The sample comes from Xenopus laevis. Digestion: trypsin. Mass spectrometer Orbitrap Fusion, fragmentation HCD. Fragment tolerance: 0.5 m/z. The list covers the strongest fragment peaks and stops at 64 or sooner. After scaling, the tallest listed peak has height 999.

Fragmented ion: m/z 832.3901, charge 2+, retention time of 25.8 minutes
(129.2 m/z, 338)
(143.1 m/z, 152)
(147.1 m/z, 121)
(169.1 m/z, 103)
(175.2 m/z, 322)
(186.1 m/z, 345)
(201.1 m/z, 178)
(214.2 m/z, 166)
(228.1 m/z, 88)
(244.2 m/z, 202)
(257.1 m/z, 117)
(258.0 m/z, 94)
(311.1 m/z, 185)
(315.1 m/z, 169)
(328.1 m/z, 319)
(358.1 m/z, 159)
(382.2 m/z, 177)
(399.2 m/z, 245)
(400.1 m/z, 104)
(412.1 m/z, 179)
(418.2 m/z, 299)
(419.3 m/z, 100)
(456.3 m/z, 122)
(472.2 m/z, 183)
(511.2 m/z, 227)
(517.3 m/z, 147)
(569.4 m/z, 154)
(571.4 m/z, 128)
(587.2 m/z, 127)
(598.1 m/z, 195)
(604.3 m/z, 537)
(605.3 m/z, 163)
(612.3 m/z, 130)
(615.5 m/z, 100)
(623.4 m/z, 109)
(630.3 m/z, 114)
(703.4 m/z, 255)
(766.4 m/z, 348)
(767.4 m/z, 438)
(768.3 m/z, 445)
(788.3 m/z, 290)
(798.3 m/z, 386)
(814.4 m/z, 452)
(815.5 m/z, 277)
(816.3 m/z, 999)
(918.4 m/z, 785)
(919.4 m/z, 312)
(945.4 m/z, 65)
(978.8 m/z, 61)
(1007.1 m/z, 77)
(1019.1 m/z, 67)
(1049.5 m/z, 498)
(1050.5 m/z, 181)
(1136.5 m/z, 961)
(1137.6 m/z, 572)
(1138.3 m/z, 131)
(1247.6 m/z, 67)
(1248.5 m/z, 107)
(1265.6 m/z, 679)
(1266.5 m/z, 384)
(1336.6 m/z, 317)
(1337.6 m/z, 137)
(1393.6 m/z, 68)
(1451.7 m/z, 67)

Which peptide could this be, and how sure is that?
AAANAESMSGAVSVNER
Reliability: 0.99

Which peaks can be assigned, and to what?
b2 143.1 | y1 175.2 | a3 186.1 | b3 214.2 | b4-NH3 311.1 | b4 328.1 | b5-NH3 382.2 | b5 399.2 | y3 418.2 | y3 iso1 419.3 | b6-NH3 511.2 | y4 517.3 | a7 or y5-NH3 587.2 | y5 604.3 | y5 iso1 605.3 | b7 615.5 | y6 703.4 | y8-NH3 814.4 | y8-NH3 iso1 815.5 | b9-NH3 816.3 | y9 918.4 | y9 iso1 919.4 | y10 1049.5 | y10 iso1 1050.5 | y11 1136.5 | y11 iso1 1137.6 | y12-H2O 1247.6 | y12-NH3 1248.5 | y12 1265.6 | y12 iso1 1266.5 | y13 1336.6 | y13 iso1 1337.6

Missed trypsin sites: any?
It has none.